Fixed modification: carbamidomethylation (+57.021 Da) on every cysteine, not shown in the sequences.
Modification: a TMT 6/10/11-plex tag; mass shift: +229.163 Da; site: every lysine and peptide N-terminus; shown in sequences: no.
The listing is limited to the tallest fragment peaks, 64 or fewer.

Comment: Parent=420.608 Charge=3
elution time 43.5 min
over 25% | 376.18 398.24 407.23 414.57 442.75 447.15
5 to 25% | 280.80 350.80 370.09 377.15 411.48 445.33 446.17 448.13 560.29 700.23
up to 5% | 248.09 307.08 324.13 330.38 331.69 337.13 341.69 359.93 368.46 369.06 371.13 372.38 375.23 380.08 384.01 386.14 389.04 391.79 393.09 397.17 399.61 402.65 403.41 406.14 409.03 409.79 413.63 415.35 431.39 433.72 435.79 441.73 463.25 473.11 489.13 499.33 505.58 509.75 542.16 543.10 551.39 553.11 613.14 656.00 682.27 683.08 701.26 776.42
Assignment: AIQASLAK
Certainty: 95%
Not ruled out: none
Elemental formula: C51[13C]8H104N12[15N]2O15
Calculated monoisotopic mass: 1258.8015 Da
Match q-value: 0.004
Organism: Mus musculus
Fragment matches: 324.13 y4 2+, 350.80 b5 2+ or y5-H2O 2+, 376.18 y1, 377.15 y1 isotope, 398.24 b6-H2O 2+, 407.23 b6 2+, 414.57 p-H2O 3+, 442.75 b7 2+, 447.15 y2, 448.13 y2 isotope, 560.29 y3

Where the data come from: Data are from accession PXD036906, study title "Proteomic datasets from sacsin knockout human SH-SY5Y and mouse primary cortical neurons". organism=Mus musculus. The digesting enzyme was trypsin. Ions fragmented via CID. Expect fragment mass errors of up to 0.5 m/z.